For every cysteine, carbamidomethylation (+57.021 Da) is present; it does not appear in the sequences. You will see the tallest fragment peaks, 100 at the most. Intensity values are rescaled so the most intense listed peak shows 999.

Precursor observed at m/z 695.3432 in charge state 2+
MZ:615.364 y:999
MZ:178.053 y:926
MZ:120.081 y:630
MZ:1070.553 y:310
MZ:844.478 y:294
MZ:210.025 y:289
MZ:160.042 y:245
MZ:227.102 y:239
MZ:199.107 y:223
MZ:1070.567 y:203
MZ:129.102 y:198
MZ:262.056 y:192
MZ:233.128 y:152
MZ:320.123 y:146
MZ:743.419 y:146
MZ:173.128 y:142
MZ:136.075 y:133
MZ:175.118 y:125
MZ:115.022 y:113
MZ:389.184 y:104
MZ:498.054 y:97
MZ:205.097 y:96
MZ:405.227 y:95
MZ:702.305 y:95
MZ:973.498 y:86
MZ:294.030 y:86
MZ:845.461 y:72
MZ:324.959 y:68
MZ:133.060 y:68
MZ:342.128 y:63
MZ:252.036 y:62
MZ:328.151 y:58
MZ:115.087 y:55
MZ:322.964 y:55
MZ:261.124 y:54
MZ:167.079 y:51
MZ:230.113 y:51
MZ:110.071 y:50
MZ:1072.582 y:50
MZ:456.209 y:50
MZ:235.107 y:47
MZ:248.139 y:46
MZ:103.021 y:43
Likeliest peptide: FGDPETQPIMVR
Chance of being right: 0.99
PTMs: none; Elemental formula: C61H96N16O19S; Cleavages seen: 8 of 11; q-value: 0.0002; Precursor neutral mass: 1388.672 Da; Order taken from the database: F1-G2, P8-I9, M10-V11
Interpreted peaks:
175.118	y1
405.227	y3
615.364	y5
743.419	y6
844.478	y7
973.498	y8
1070.567	y9
205.097	b2
320.123	b3
328.151	int PET
342.128	int DPE
456.209	int PETQ
120.081	F immonium

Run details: Cleaved with trypsin. Data were collected on Orbitrap Fusion. Note that fragments of known charge are reported as if singly charged.